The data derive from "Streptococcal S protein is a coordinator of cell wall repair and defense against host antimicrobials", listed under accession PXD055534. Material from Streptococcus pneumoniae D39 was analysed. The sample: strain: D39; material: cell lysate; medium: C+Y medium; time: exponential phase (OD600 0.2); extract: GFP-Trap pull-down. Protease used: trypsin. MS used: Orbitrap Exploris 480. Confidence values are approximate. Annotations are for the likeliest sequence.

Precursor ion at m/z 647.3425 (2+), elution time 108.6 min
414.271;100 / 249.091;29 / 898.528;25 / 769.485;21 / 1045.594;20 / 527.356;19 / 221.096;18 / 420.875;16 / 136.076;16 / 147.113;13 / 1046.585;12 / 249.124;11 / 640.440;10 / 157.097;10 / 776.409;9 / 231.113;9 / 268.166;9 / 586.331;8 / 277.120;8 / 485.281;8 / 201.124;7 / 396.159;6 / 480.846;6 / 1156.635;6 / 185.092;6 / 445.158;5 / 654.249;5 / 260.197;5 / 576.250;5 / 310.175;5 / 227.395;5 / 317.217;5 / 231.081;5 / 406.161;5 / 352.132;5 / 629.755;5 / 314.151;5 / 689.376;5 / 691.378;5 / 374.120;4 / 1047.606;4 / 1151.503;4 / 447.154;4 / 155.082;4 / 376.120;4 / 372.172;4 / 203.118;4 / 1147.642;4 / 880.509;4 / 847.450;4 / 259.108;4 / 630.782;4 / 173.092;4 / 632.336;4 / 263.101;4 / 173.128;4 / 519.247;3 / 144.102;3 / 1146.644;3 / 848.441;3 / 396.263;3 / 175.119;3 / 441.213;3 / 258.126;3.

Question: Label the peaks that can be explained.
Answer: y1 +K at 147.113, y2 +L at 260.197, y3 +G at 317.217, y4 +P at 414.271, y5 +L at 527.356, y6 +I at 640.440, y7 +E at 769.485, y8 +E at 898.528, y9 +F at 1045.594, y10 +T at 1146.644, b2 +M[+15.9949]T at 249.091, b3 +F at 396.159, b5 +EE at 654.249, y4-H2O at 396.263, y8-H2O at 880.509, b2-CH4SO at 185.092, b2-H2O at 231.081, a2 at 221.096, internal-PG at 155.082, internal-TF-H2O at 231.113, internal-TF at 249.124, internal-FE-H2O at 259.108, internal-LPG at 268.166, internal-FE at 277.120, internal-FEE at 406.161, internal-FEEI at 519.247, y10 M+1 at 1147.642

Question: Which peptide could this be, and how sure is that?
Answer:
1. M[+15.9949]TFEEILPGLK (confidence 99%)

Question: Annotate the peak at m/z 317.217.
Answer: m/z 317.217, ion y3, the last 3 residues (GLK), charge 1+.